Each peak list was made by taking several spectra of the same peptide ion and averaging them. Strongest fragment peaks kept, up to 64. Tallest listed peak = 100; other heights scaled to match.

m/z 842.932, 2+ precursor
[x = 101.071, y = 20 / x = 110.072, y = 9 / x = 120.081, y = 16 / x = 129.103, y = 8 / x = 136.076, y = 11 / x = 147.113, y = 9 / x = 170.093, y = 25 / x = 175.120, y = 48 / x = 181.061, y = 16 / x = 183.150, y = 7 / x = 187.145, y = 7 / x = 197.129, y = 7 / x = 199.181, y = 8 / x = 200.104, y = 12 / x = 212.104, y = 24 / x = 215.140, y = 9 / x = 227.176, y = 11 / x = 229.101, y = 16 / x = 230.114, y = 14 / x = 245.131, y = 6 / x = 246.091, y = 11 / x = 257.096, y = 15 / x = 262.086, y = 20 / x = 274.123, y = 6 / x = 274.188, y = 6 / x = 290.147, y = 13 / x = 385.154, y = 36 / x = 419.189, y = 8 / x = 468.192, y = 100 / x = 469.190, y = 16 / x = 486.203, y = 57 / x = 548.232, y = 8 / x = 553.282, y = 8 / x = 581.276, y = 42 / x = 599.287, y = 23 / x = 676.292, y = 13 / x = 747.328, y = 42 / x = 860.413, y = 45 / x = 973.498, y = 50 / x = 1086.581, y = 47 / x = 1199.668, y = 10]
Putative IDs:
#1 C(pyrocam)LQTLLLLAQEEDR, 99%
Intensity explained: 82%
Cleavages seen: 12 of 13
Protein match: Ribosomal protein S12 methylthiotransferase accessory factor YcaO (ycaO, P75838)
Protein positions: 506-519
Taxon: Escherichia coli
Residues the ladder does not order: C1-L2
Fragment matches: imm. Q at 101.071 | y1+ at 175.120 | TL-CO internal at 187.145 | TL-H2O internal at 197.129 | LL-CO internal at 199.181 | AQ internal at 200.104 | QT-H2O internal at 212.104 | TL internal at 215.140 | LL internal at 227.176 | a2+ at 229.101 | QT internal at 230.114 | b2+ at 257.096 | y2+ at 290.147 | b3+ at 385.154 | y3+ at 419.189 | b4-H2O+ at 468.192 | b4-H2O+ isotope at 469.190 | b4+ at 486.203 | y4+ at 548.232 | b5-H2O+ at 581.276 | b5+ at 599.287 | y5+ at 676.292 | y6+ at 747.328 | y7+ at 860.413 | y8+ at 973.498 | y9+ at 1086.581 | y10+ at 1199.668

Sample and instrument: Sample origin: Escherichia coli. Fragmentation: HCD.